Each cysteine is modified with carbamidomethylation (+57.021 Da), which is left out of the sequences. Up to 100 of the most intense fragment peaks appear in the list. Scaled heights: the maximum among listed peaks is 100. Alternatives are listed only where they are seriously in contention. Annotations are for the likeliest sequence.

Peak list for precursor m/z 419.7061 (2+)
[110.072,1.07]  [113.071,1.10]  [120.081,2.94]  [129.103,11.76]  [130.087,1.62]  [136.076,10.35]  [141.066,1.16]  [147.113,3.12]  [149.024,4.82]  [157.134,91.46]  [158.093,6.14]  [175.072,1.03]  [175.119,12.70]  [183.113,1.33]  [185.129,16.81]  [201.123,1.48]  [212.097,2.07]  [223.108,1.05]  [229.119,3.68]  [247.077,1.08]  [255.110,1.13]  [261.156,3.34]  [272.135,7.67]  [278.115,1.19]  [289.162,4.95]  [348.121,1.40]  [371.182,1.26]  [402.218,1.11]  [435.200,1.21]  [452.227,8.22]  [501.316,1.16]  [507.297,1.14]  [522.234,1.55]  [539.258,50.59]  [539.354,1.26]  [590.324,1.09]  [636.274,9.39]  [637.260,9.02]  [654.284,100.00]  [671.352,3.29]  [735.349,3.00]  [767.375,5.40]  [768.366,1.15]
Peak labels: 175.119 y1, 289.162 y2, 452.227 y3, 539.258 y4, 654.284 y5, 767.375 y6, 185.129 b2, 158.093 y1-17, 272.135 y2-17, 435.200 y3-17, 522.234 y4-17, 636.274 y5-18, 637.260 y5-17, 157.134 a2, 201.123 int. LD-28, 229.119 int. LD, 278.115 int. YN, 136.076 Y immonium
Putative IDs:
1. ALDSYNR (confident)
Modifications: none
Elemental formula: C35H55N11O13
Calculated mass: 837.3981 Da
Error: -0.5 ppm
Intensity explained: 86%
Source protein: Spore coat peptide assembly protein CotF (cotF, Q189E5)
Position in protein: 35-41
Stretches of unproven order: none

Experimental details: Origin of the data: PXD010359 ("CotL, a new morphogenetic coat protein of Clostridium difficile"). In terms of species, the sample is from Clostridioides difficile 630. Experimental condition: strain: 630; material: spores; extract: total spore proteins, urea 8 M. The digestion used trypsin. Data were collected with HCD fragmentation on Q Exactive HF.